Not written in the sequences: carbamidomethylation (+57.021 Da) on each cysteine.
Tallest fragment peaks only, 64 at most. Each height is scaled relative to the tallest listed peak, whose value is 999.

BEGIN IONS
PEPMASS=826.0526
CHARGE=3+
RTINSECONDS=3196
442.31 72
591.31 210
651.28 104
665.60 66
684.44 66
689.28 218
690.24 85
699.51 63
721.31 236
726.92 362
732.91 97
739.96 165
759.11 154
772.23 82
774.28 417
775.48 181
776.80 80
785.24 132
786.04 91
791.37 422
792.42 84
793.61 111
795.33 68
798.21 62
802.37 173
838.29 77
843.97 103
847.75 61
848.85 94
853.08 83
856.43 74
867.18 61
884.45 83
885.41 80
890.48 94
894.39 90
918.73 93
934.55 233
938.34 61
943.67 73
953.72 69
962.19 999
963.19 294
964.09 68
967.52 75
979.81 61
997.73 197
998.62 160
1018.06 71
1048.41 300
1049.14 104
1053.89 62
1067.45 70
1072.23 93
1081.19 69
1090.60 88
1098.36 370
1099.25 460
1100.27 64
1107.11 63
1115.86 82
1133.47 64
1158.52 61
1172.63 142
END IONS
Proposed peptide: [+27.9949]-RQECSIPVCGQDQVTVAM[+15.9949]TPR 80%
Peak labels:
m/z 442.31: b3
m/z 591.31: y5
m/z 689.28: b5
m/z 690.24: b5 iso1
m/z 739.96: y13²⁺
m/z 791.37: y7
m/z 792.42: y7 iso1
m/z 802.37: b6
m/z 890.48: y8
m/z 894.39: y16²⁺ or b15²⁺
m/z 934.55: b16-H2O²⁺
m/z 943.67: b16²⁺
m/z 1018.06: y18²⁺
m/z 1133.47: y10
m/z 1158.52: b9

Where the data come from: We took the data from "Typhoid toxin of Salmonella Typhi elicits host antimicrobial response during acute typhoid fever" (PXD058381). The sample under study is from Homo sapiens. Conditions of this sample: material: blood plasma, immunodepleted of 14 abundant proteins. Protein digestion was performed with trypsin. Spectra were acquired by CID fragmentation; the instrument was LTQ Orbitrap Elite. MS2 resolution: low (0.5 m/z tolerance).